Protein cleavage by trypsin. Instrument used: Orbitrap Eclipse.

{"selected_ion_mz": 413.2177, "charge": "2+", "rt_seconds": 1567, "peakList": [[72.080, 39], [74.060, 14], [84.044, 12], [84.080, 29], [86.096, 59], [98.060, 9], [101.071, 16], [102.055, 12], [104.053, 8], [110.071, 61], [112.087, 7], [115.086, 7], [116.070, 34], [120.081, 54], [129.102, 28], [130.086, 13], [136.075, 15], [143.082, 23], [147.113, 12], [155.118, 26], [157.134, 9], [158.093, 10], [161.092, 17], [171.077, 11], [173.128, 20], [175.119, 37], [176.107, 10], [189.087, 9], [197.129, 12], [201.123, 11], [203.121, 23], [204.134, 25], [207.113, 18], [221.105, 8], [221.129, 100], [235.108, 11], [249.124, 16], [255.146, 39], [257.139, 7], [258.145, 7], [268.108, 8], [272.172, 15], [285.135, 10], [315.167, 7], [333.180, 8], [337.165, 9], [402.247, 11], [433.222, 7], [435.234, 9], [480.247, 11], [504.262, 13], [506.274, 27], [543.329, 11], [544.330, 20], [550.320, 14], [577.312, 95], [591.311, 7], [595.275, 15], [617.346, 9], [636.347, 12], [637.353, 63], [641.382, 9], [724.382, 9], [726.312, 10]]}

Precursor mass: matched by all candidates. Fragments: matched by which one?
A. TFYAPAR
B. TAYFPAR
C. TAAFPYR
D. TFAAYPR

Choice D (TFAAYPR).

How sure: confident, 99%
Matched peaks: 74.060 is a1, 112.087 is immonium R-NH3, 120.081 is immonium F, 136.075 is immonium Y, 158.093 is y1-NH3, 175.119 is y1, 221.129 is a2, 249.124 is b2, 255.146 is y2-NH3, 272.172 is y2, 435.234 is y3, 506.274 is y4, 577.312 is y5, 724.382 is y6
Probable second peptide in the scan: VMDFEGK, 2+, precursor 413.19. Ions: 147.113 is y1, 204.134 is y2, 333.180 is y3, 480.247 is y4, 595.275 is y5, 726.312 is y6